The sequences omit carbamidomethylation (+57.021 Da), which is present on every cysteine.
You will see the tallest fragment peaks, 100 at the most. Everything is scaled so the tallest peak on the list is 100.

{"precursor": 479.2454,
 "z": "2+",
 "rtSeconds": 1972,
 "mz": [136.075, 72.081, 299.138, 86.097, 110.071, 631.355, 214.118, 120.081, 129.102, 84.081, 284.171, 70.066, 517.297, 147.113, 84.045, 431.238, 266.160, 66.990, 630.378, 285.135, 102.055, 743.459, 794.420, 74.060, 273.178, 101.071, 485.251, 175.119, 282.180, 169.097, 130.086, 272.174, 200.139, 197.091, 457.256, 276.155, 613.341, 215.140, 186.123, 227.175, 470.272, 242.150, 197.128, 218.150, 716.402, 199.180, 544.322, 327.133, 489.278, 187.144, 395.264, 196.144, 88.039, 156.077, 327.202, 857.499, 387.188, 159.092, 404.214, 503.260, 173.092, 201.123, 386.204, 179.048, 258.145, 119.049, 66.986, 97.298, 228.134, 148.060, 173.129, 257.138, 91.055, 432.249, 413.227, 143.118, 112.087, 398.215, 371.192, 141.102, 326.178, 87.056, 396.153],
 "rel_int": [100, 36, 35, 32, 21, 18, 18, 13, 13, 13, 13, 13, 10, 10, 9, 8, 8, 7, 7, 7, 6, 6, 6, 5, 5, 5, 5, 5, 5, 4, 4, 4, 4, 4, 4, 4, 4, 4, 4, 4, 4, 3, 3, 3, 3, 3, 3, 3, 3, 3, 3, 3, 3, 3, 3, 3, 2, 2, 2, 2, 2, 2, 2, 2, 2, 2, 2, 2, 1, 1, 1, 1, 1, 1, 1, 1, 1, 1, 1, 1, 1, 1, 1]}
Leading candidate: YYSIFHK
Match probability: 0.99
Mods: none | Chemical formula: C48H64N10O11 | Precursor mass error: +0.7 ppm | Intensity explained: 56% | Backbone bonds with an ion: 6 of 6 | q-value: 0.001 | Source protein: NAD/NADP octopine/nopaline dehydrogenase, alpha-helical domain-containing protein (TGGT1_290200, S7VXT3) | Species: Toxoplasma gondii | Precursor neutral mass: 956.476 Da
Interpreted peaks:
136.075 → immonium Y
299.138 → a2
86.097 → immonium L/I
110.071 → immonium H
631.355 → y5
120.081 → immonium F
129.102 → y1-H2O
84.081 → immonium K-NH3
284.171 → y2
147.113 → y1
431.238 → y3
266.160 → y2-H2O
285.135 → int FH
794.420 → y6
485.251 → int SIFH
130.086 → y1-NH3
613.341 → y5-H2O
544.322 → y4
327.133 → b2
201.123 → int SI
173.129 → int SI-CO
257.138 → int FH-CO
413.227 → y3-H2O
398.215 → int IFH
396.153 → b3-H2O

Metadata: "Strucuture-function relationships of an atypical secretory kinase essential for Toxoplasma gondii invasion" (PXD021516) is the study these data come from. The sample was prepared from Toxoplasma gondii GT1. The proteins underwent trypsin digestion. Note that the instrument was Q Exactive Plus.